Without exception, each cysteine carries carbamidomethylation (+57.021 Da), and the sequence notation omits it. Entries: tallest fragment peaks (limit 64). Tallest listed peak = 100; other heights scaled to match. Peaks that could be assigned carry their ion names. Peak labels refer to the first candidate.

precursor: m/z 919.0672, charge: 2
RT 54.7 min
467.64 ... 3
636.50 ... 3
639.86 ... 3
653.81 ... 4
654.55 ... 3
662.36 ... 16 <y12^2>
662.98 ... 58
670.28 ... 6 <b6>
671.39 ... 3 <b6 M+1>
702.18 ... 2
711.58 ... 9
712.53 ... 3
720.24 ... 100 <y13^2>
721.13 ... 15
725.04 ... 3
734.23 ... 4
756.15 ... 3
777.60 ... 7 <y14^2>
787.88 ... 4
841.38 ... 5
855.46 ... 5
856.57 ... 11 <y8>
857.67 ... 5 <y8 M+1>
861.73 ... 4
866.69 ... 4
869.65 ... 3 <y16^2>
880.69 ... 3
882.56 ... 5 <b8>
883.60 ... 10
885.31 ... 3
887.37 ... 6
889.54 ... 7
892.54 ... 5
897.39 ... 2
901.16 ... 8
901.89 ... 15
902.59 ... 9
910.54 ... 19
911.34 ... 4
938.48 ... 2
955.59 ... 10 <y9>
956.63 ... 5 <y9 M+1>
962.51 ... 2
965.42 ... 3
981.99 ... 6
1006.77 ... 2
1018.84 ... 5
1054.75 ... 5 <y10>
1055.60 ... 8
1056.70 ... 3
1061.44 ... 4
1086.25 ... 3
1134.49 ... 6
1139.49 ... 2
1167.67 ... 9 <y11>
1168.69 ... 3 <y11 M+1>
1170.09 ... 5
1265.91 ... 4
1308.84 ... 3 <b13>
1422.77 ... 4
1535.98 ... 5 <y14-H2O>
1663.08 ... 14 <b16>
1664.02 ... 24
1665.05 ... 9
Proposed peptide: VLADDRLVVGGVNLIKR
Match probability: 90%
Close rivals: VLADDRLVVGGINLVKR (confidence 10%)
More than one sequence is compatible with the scan.
Matched intensity: 40%; Observed mass: 1836.120 Da; Stretches of unproven order: L2-A3, G10-N13, L14-K16

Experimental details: Cells washed in phosphate buffer, sonicated, proteins precipitated with 2D Clean-Up kit, resuspended in urea buffer; label-free LC-MS/MS on Orbitrap Fusion. Experimental condition: organism: Azotobacter chroococcum; strain: NCIMB 8003; material: cells. Protease: trypsin. Note that the data were acquired on Orbitrap Fusion with CID fragmentation. Expect fragment mass errors of up to 0.5 m/z.